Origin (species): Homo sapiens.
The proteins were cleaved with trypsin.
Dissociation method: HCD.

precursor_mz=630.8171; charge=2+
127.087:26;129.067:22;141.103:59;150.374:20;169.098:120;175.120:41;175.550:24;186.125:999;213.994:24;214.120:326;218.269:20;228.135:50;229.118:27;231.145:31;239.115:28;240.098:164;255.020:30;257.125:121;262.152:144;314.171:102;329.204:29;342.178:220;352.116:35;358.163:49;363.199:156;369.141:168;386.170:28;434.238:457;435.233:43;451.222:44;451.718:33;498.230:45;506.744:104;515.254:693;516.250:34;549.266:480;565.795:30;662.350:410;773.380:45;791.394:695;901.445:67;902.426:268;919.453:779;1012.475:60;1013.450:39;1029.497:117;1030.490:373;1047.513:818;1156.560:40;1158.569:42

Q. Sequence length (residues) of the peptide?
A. 11 residues in total.

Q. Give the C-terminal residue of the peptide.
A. Arginine, i.e. R.

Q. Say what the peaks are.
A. 175.120 is y1, 186.125 is a2, 214.120 is b2, 228.135 is internal VQ, 229.118 is internal LD, 257.125 is internal QQ, 262.152 is y2, 342.178 is b3, 358.163 is internal Q[+0.9840]LD, 363.199 is y3, 386.170 is internal QQQ[+0.9840], 434.238 is y4, 451.222 is y8-H2O++, 451.718 is y8-NH3++, 515.254 is y9-H2O++, 549.266 is y5, 662.350 is y6, 773.380 is y7-H2O, 791.394 is y7, 901.445 is y8-H2O, 902.426 is y8-NH3, 919.453 is y8, 1029.497 is y9-H2O, 1030.490 is y9-NH3, 1047.513 is y9

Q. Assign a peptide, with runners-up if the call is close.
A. NVQQQ[+0.9840]LDATSR, near certain

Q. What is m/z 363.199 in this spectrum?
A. The signal at m/z 363.199 is annotated y3: the last 3 residues (TSR), charge 1+.